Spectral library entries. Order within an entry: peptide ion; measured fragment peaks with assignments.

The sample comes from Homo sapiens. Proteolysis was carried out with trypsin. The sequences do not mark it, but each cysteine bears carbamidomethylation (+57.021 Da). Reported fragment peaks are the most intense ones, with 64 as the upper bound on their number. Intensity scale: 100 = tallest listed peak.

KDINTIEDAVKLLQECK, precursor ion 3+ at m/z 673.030
290.115,19 y(2)-NH3
307.145,100 y(2)
311.171,40
312.161,24
316.116,27 internal EDA
316.125,22
322.182,15
329.181,17
343.162,16 internal DIN
354.202,28
356.239,17
357.217,29 b(3)
358.161,19 internal IED
369.177,22
371.194,39 internal LQE
399.204,19 b(7)-NH3(2+)
400.129,20 internal QEC-H2O
401.111,17
418.144,19 internal QEC
418.178,79 y(3)-H2O
419.175,15
424.184,15
426.203,31
426.234,16
436.187,48 y(3)
441.211,16
454.232,48 b(4)-NH3
458.226,16 internal NTIE
471.260,21 b(4)
484.276,22 internal LLQE
511.255,32
512.244,29
519.255,15
527.326,20
528.227,31
529.214,21
529.270,19
530.252,16
537.269,32
539.281,16
540.275,18
544.314,17 a(5)
546.237,51 y(4)-H2O
547.219,98 y(4)-NH3
554.297,39 b(5)-H2O
555.247,24
555.281,37 b(5)-NH3
564.249,27 y(4)
572.308,53 b(5)
612.374,20
623.355,17
638.356,19
642.292,15
651.348,22
656.364,18
657.365,18
677.332,91 y(5)
685.392,22 b(6)
790.416,53 y(6)
912.472,17
918.519,32 y(7)
929.464,33 b(8)
1000.493,17 b(9)
1099.560,16 b(10)
Conf.: secure